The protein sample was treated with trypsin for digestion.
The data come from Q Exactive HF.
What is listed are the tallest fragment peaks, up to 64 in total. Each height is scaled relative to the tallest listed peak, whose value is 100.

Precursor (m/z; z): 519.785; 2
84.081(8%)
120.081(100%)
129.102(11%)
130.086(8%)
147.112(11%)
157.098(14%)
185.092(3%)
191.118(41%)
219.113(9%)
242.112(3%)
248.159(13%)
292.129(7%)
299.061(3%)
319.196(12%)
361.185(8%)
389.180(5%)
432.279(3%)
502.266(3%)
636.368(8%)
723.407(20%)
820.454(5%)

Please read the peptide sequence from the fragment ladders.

Converting the precursor at m/z 519.785 (2+) to neutral mass gives 1037.555 Da.

y fragments, read from the C-terminus, starting with one water and one proton (19.018):
y1 147.112: +128.094 = K
y2 248.159: +101.047 = T
y3 319.196: +71.037 = A
y4 432.279: +113.083 = L/I
y6 636.368: +204.089 = a gap, perhaps F + G
y7 723.407: +87.039 = S
y8 820.454: +97.047 = P
Last y -> MH+ (whole peptide): 218.11 = a gap, perhaps A + F

The steps fix [218.11]PS[204.089]LATK, where a mass stands for residues that they leave open. I and L are not distinguished.

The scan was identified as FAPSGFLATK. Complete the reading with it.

The gap of 218.11 is FA, calculated 218.106.
The gap of 204.089 is GF, calculated 204.090.
The whole peptide comes to 1037.555 Da, against 1037.555 measured.

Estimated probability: 0.99
Fragment ions:
m/z 147.112: y1
m/z 248.159: y2
m/z 319.196: y3
m/z 432.279: y4
m/z 636.368: y6
m/z 723.407: y7
m/z 820.454: y8
m/z 219.113: b2
m/z 129.102: y1-H2O
m/z 130.086: y1-NH3
m/z 191.118: a2
m/z 157.098: int. PS-CO
m/z 185.092: int. PS
m/z 242.112: int. PSG
m/z 292.129: int. SGF
m/z 389.180: int. PSGF
m/z 502.266: int. PSGFL
m/z 84.081: immonium K-NH3
m/z 120.081: immonium F